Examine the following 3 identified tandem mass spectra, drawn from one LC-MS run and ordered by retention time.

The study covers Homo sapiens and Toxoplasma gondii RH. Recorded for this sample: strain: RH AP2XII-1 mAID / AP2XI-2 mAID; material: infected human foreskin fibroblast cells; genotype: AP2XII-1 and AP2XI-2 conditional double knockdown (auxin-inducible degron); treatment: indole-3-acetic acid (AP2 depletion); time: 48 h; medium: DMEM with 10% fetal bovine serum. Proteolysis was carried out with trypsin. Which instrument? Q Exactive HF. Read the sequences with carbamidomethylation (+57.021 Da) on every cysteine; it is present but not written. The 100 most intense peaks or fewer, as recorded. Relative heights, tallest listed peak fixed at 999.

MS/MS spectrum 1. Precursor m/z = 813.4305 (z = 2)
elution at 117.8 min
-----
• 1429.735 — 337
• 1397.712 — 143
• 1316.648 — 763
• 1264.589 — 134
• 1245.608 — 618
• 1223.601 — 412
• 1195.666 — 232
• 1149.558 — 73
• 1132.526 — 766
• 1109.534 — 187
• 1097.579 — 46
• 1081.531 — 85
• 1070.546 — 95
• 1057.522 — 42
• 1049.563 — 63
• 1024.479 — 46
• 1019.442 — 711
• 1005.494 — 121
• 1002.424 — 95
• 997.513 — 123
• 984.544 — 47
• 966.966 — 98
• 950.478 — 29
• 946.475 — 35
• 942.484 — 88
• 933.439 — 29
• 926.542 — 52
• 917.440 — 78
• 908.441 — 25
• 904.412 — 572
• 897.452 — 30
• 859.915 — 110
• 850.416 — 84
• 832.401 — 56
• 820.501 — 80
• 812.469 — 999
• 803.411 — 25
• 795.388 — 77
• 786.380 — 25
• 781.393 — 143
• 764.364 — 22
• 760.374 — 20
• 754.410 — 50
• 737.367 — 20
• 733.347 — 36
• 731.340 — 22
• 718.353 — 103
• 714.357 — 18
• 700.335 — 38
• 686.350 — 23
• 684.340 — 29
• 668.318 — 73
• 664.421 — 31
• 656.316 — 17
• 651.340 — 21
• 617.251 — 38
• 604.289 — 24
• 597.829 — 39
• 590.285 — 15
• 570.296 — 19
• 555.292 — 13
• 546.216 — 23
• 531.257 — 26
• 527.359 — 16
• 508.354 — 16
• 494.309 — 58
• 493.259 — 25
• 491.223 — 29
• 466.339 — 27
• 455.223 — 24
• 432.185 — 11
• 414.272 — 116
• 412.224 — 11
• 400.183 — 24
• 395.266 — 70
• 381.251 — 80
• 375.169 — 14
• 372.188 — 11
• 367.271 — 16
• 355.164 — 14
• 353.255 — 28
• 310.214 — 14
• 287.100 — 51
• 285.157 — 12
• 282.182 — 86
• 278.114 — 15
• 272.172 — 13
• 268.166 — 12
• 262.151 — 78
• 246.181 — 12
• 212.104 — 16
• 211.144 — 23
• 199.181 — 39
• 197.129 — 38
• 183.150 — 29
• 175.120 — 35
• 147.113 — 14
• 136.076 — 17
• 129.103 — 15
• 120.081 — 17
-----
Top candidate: VPIALLDGEQVNDSR - 99%
Theoretical neutral mass: 1624.8420 Da; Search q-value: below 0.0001; Observed mass: 1624.846 Da; Order not shown by the fragments: V1-P2, G8-E9, N12-D13
Assignments:
mz,ion
175.120,y1
183.150,internal PI-CO
197.129,b2
211.144,internal PI
262.151,y2
282.182,internal PIA
310.214,b3
353.255,a4
381.251,b4
395.266,internal PIAL
491.223,y4
508.354,internal PIALL
590.285,y5
700.335,y6-H2O
718.353,y6
904.412,y8
1002.424,y9-NH3
1019.442,y9
1132.526,y10
1245.608,y11
1316.648,y12
1429.735,y13

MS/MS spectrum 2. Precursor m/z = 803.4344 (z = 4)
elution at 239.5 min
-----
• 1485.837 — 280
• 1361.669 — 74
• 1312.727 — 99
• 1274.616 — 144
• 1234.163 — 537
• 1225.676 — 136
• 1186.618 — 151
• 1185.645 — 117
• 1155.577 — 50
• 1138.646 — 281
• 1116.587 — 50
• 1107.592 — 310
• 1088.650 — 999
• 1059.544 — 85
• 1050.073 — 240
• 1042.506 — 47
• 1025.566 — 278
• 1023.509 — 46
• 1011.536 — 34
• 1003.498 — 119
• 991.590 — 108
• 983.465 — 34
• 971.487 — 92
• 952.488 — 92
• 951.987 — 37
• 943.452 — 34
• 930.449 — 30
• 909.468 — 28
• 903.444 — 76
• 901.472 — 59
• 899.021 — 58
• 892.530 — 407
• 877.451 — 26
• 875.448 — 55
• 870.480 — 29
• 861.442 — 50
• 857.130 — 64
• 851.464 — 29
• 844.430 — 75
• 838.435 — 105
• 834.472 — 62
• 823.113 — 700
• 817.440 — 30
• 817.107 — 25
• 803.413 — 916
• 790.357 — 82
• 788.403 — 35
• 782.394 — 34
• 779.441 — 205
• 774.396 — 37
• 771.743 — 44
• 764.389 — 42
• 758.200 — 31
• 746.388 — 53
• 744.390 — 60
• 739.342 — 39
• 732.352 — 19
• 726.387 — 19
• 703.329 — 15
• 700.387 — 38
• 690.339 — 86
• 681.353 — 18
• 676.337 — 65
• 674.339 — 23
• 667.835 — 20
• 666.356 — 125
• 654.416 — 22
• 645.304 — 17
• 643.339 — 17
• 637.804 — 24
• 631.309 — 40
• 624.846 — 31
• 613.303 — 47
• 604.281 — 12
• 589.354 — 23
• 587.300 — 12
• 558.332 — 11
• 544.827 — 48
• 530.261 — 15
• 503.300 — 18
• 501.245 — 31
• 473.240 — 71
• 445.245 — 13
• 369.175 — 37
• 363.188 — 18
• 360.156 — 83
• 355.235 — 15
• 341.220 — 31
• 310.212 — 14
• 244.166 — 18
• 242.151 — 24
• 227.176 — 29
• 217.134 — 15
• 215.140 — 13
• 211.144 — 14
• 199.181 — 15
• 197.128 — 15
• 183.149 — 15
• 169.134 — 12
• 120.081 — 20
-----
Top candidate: LPFDLGTPGVDSSEKLEISHPVILYQTVR - 99%
Theoretical neutral mass: 3209.6972 Da; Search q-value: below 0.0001; Observed mass: 3209.708 Da; Order not shown by the fragments: L1-P2, F3-D4, L5-G6, S12-K15, L16-I18, S19-H20, Q26-R29
Assignments:
mz,ion
120.081,Imm-F
169.134,internal PV-CO
183.149,a2
197.128,internal PV
199.181,internal IL-CO
211.144,b2
227.176,internal IL
310.212,internal PVI
360.156,internal PFD
369.175,internal PGVD
445.245,a4
473.240,b4
503.300,y4
530.261,internal PFDLG
544.827,y9++
631.309,internal PFDLGT
643.339,b6
666.356,y5
700.387,y18+++
726.387,b7-H2O
744.390,b7
771.743,y20+++
779.441,y6
823.113,y22+++
834.472,y14++
892.530,y7
991.590,y8
1050.073,y18++
1088.650,y9
1107.592,y19++
1185.645,y21++
1234.163,y22++
1312.727,y11

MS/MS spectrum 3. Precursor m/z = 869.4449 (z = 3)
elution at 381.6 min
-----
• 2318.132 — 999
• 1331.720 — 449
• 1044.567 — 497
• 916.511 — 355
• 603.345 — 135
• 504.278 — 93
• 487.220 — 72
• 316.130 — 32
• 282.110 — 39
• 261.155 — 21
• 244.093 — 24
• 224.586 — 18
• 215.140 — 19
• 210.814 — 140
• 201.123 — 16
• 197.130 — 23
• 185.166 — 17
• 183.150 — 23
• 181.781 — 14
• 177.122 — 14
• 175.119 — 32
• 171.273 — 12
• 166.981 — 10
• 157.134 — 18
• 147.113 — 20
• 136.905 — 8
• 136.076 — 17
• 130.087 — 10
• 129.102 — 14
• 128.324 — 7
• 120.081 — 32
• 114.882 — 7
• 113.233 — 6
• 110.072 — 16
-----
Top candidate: ACEVLFGAADGAISSIQEAIVESIR - 90%
Theoretical neutral mass: 2605.3058 Da; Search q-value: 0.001; Source protein: Actin, putative (BN1205_052080, B9QH71); Observed mass: 2605.313 Da; Order not shown by the fragments: A1-I13, S14-I16, E18-I20, E22-I24
Assignments:
mz,ion
120.081,Imm-F
175.119,y1
201.123,internal IS
244.093,internal ADG
504.278,y4
603.345,y5
916.511,y8
1044.567,y9
1331.720,y12